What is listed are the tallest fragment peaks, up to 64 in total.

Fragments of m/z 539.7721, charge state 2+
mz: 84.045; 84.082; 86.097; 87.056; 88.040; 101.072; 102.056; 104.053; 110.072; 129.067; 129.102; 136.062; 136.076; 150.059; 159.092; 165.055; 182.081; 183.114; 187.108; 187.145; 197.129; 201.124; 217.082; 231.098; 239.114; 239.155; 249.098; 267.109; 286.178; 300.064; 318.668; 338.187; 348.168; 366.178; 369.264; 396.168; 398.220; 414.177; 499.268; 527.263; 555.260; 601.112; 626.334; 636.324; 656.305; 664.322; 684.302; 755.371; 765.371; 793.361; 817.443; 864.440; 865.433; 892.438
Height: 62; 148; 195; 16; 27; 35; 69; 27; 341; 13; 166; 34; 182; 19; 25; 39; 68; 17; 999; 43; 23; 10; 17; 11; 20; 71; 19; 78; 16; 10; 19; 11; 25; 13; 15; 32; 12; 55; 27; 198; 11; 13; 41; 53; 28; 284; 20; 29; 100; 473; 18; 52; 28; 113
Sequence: HEFLHEVPA
Confidence: 0.99
Formula: C50H71N13O14 | Error: +4.9 ppm | Bonds covered: 6 of 8 | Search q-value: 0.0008 | Species: Homo sapiens | Observed mass: 1077.530 Da
Marked peaks: 84.045 [imm(E-18)]; 86.097 [imm(L/I)]; 102.056 [imm(E)]; 110.072 [imm(H)]; 187.108 [y2]; 197.129 [internal VP]; 239.114 [a2]; 249.098 [b2-18]; 267.109 [b2]; 286.178 [y3]; 348.168 [internal HEV-18]; 366.178 [internal HEV]; 396.168 [b3-18]; 398.220 [internal FLH]; 414.177 [b3]; 499.268 [a4]; 527.263 [b4]; 636.324 [a5]; 664.322 [b5]; 765.371 [a6]; 793.361 [b6]; 864.440 [a7]; 892.438 [b7]

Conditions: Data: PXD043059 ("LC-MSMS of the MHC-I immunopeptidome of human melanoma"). Sample source (organism): Homo sapiens. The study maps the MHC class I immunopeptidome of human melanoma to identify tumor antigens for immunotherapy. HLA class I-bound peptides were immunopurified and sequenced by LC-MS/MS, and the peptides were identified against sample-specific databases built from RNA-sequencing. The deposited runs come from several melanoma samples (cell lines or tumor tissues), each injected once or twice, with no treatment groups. Sample details: extract: MHC class I immunoprecipitated peptides. Prep note: protease digestion skipped. Mass spectrometer used: orbitrap.